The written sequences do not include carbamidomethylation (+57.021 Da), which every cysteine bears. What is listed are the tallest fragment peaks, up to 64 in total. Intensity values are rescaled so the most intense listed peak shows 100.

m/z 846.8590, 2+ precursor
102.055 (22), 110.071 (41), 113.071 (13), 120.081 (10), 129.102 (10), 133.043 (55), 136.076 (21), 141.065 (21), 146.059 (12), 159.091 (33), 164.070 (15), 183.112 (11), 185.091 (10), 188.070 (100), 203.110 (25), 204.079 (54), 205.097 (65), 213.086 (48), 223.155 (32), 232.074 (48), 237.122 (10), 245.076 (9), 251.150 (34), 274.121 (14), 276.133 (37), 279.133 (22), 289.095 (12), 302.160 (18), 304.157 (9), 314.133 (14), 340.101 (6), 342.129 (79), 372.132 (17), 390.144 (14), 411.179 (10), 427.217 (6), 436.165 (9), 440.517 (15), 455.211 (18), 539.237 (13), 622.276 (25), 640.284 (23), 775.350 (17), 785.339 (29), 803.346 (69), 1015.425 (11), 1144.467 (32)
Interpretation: HICQTYPDEICAW (prob. 99%)
Calculated monoisotopic mass: 1691.7072 Da; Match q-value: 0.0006; Precursor neutral mass: 1691.703 Da; Cleavage: one end was not made by the enzyme
Peak identities: 342.129 int PDE; 803.346 b_6; 205.097 y_1; 133.043 C(cam) immonium; 110.071 H immonium; 276.133 y_2; 251.150 b_2; 159.091 W immonium; 223.155 a_2; 1144.467 b_9; 785.339 b_6-H2O; 622.276 b_5-H2O; 640.284 b_5; 102.055 E immonium; 136.076 Y immonium; 455.211 int PDEI; 372.132 int CQT-H2O; 775.350 a_6; 390.144 int CQT; 539.237 b_4; 1015.425 b_8; 411.179 b_3; 436.165 y_3

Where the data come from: Taxonomy: Rattus norvegicus. Scent marks, urine or clitoral gland extracts diluted in 25 mM ammonium bicarbonate, in-solution trypsin digestion; nanoLC C18 (50 cm) 3-40% acetonitrile gradient, Q Exactive or Q Exactive HF, DDA top-10 HCD, label-free quantification. Recorded for this sample: method: nanoLC-MS/MS, data-dependent acquisition, label-free. Protease for the digest: trypsin.